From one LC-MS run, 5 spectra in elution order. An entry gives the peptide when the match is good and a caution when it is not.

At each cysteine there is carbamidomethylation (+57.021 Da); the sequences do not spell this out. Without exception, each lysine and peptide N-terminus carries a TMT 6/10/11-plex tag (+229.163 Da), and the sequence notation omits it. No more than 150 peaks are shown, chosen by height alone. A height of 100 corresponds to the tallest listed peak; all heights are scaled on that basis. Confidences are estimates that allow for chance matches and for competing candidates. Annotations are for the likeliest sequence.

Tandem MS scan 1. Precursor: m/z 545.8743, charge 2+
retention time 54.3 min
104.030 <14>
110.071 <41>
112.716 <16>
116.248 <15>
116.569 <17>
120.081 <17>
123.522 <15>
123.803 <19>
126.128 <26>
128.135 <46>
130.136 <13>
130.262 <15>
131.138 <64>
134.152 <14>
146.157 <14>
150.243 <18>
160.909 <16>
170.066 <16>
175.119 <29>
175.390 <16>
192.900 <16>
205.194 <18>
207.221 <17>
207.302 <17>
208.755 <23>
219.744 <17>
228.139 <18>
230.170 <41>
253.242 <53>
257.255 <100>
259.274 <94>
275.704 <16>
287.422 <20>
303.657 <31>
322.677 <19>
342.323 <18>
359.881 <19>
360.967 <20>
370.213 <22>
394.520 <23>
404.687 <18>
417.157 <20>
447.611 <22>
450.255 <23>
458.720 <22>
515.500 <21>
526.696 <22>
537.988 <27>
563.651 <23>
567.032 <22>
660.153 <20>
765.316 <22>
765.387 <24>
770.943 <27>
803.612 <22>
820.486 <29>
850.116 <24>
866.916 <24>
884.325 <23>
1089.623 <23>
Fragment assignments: nothing assigned
ID: not identified

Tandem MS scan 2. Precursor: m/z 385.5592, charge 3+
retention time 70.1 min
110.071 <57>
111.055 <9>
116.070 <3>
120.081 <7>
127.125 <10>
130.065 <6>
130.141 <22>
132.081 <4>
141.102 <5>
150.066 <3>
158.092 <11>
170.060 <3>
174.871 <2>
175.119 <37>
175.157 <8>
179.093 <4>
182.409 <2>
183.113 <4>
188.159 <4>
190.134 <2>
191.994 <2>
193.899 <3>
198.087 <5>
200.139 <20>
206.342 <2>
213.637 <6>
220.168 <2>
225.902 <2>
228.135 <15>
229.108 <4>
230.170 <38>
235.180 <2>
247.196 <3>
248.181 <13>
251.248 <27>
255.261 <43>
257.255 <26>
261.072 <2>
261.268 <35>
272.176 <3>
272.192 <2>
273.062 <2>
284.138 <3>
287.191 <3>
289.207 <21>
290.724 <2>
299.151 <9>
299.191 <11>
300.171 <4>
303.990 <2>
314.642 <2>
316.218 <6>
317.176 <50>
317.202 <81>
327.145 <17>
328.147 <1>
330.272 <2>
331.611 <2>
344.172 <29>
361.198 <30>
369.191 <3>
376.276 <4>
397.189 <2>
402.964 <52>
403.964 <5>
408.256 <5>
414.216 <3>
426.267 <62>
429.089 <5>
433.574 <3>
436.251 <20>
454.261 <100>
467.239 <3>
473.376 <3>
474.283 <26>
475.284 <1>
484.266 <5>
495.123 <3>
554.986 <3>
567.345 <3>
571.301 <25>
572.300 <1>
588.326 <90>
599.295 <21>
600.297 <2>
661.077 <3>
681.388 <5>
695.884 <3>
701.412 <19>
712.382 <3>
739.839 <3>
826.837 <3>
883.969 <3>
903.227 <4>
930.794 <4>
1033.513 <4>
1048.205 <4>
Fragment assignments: nothing assigned
ID: none found

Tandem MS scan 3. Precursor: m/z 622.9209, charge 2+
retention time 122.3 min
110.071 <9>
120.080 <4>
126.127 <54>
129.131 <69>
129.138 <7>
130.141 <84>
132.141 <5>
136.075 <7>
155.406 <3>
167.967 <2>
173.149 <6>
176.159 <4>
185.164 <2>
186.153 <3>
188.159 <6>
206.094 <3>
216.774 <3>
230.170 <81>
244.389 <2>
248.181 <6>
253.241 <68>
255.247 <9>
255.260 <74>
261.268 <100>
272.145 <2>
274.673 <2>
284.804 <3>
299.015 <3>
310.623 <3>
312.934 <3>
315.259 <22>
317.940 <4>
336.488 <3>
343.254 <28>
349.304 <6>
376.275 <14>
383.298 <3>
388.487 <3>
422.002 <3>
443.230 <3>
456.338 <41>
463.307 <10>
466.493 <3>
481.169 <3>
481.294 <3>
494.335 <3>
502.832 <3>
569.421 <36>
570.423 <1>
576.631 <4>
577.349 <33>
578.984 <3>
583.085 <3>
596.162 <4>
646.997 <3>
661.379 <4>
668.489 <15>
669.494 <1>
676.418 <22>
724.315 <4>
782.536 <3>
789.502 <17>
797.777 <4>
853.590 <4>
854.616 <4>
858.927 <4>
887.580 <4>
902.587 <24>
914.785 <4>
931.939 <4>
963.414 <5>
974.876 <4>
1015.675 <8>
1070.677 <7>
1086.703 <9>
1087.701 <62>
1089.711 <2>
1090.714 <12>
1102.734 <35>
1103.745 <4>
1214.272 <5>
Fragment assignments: 376.275 [y1] | 463.307 [y2] | 577.349 [y3] | 676.418 [y4] | 789.502 [y5] | 902.587 [y6] | 343.254 [b1] | 456.338 [b2] | 569.421 [b3] | 668.489 [b4] | 782.536 [b5] | 315.259 [a1] | 230.170 [intact tag] | 126.127 [reporter] | 129.131 [reporter] | 129.138 [reporter] | 130.141 [reporter] | 570.423 [b3 13C] | 669.494 [b4 13C]
ID: ILLVNSK
P(correct): 0.90

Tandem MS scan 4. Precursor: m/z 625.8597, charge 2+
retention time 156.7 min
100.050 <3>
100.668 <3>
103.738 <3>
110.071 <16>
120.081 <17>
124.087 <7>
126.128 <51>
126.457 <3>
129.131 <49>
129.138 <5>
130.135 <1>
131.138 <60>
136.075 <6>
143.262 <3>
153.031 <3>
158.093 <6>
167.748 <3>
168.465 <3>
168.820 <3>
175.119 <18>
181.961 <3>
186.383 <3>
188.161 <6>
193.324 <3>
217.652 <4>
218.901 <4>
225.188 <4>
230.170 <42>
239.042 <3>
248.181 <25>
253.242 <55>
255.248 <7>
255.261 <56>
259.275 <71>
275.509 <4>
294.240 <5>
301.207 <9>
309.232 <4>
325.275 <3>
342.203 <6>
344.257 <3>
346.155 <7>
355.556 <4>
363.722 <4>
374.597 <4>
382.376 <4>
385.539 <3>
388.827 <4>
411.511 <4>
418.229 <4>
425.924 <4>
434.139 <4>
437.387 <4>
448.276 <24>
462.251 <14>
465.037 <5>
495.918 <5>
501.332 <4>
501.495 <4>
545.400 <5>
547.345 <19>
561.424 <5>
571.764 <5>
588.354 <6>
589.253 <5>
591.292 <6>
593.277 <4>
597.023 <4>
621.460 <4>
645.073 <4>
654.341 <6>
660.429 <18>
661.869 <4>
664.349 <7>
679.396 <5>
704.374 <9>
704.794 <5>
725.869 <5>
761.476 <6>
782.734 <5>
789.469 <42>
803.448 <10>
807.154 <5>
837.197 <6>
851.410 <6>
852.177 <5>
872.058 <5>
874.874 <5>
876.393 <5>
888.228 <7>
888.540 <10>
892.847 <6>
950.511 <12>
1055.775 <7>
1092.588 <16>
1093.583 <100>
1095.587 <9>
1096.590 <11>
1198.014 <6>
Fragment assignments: 175.119 [y1] | 704.374 [y5] | 803.448 [y6] | 950.511 [y7] | 301.207 [b1] | 448.276 [b2] | 547.345 [b3] | 158.093 [y1-NH3] | 120.081 [F immonium] | 230.170 [intact tag] | 126.128 [reporter] | 129.131 [reporter] | 129.138 [reporter] | 130.135 [reporter] | 131.138 [reporter]
ID: AFVRCRGR
P(correct): 0.40

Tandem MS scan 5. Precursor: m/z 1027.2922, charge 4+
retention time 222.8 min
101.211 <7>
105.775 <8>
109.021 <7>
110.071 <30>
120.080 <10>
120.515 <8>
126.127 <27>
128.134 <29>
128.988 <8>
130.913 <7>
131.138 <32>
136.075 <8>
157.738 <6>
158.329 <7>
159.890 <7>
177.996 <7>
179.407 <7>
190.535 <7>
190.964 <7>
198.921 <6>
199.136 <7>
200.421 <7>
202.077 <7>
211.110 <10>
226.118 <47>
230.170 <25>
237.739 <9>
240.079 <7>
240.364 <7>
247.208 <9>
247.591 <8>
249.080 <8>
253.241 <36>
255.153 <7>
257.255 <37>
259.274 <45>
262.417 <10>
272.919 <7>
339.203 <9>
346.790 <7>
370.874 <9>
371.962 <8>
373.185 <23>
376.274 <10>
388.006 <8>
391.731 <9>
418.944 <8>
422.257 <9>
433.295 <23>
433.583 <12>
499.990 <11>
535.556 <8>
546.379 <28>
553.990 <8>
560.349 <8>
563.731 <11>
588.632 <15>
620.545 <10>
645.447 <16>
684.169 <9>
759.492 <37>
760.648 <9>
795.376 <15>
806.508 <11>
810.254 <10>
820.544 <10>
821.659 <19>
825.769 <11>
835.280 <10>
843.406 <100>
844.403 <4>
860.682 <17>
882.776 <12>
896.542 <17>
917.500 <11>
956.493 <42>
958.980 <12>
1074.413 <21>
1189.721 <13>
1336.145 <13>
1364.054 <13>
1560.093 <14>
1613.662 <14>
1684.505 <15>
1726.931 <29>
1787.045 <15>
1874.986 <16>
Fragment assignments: 376.274 [y1] | 433.295 [y2] | 546.379 [y3] | 645.447 [y4] | 759.492 [y5] | 896.542 [y6] | 843.406 [b5] | 956.493 [b6] | 339.203 [int PQI] | 373.185 [int PQF] | 110.071 [H immonium] | 120.080 [F immonium] | 136.075 [Y immonium] | 230.170 [intact tag] | 126.127 [reporter] | 128.134 [reporter] | 131.138 [reporter] | 844.403 [b5 13C]
ID: STFYDIHQCLDLSVVPQFPQIYTDLHNVIGK
P(correct): 0.90

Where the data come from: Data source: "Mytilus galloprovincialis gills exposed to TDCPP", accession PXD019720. Sample species: Mytilus galloprovincialis. The sample: run type: fraction series; material: gills; mixed conditions: control, solvent control (acetone) and TDCPP 10 µg/L at 7 and 28 days; extract: high pH reversed-phase peptide fraction; fraction: fraction 8. The proteins were cleaved with trypsin. Data acquired on LTQ Orbitrap Elite.